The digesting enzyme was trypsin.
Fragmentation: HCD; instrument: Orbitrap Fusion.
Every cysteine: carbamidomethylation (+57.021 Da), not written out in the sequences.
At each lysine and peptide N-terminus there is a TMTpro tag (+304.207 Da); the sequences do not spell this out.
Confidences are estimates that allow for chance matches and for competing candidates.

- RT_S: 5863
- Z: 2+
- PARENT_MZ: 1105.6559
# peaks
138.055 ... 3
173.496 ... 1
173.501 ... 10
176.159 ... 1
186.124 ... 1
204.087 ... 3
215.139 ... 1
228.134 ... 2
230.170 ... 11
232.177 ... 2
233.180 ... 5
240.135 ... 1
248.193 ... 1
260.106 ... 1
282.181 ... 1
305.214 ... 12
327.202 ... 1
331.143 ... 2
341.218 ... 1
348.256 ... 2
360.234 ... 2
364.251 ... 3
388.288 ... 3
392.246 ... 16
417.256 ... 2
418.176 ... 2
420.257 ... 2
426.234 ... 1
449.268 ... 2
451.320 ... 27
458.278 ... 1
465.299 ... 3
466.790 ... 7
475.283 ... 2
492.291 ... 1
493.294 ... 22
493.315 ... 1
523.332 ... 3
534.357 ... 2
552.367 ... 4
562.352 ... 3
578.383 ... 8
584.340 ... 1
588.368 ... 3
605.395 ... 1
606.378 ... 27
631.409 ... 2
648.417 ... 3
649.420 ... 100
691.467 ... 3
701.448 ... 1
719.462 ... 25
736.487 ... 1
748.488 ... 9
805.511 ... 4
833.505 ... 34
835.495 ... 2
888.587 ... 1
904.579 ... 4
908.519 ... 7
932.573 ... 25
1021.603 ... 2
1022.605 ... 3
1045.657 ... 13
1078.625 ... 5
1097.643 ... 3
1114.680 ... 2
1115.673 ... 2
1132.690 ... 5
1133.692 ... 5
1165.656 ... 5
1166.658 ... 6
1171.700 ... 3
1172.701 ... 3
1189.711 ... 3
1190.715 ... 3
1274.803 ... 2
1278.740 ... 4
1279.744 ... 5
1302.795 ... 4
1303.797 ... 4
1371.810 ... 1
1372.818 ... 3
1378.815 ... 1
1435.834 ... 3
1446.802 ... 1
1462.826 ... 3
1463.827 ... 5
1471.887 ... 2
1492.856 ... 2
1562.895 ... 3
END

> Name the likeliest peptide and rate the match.
- STLLNVLSGLCVPTK	0.99

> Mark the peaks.
451.320 y_1 +K, 552.367 y_2 +T, 649.420 y_3 +P, 748.488 y_4 +V, 908.519 y_5 +C, 1021.603 y_6 +L, 1078.625 y_7 +G, 1165.656 y_8 +S, 1278.740 y_9 +L, 392.246 b_1 +S, 493.294 b_2 +T, 606.378 b_3 +L, 719.462 b_4 +L, 833.505 b_5 +N, 932.573 b_6 +V, 1045.657 b_7 +L, 1132.690 b_8 +S, 1189.711 b_9 +G, 1302.795 b_10 +L, 1462.826 b_11 +C, 534.357 y_2-H2O, 631.409 y_3-H2O, 475.283 b_2-H2O, 588.368 b_3-H2O, 701.448 b_4-H2O, 1114.680 b_8-H2O, 1171.700 b_9-H2O, 364.251 a_1, 465.299 a_2, 578.383 a_3, 691.467 a_4, 805.511 a_5, 904.579 a_6, 1274.803 a_10, 215.139 TL internal, 228.134 LN internal, 260.106 CV internal, 327.202 LNV internal, 331.143 GLC internal, 341.218 LLN internal, 418.176 SGLC internal, 305.214 tag ion, 1022.605 y_6 isotope, 1115.673 b_8-H2O isotope, 1133.692 b_8 isotope, 1166.658 y_8 isotope, 1172.701 b_9-H2O isotope, 1190.715 b_9 isotope, 1279.744 y_9 isotope, 1303.797 b_10 isotope, 1463.827 b_11 isotope

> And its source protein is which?
ATP-binding cassette, subfamily A (ABC1), member 8a (Abca8a, D3ZCF8), residues 529 to 543.

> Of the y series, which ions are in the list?
y1, y2, y3, y4, y5, y6, y7, y8 and y9.

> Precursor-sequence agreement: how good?
Using the theoretical m/z of 1105.6573, one obtains an error of -1.3 ppm.

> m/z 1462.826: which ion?
The peak at m/z 1462.826 is assigned to b_11, which represents the first 11 residues (STLLNVLSGLC), charge 1+.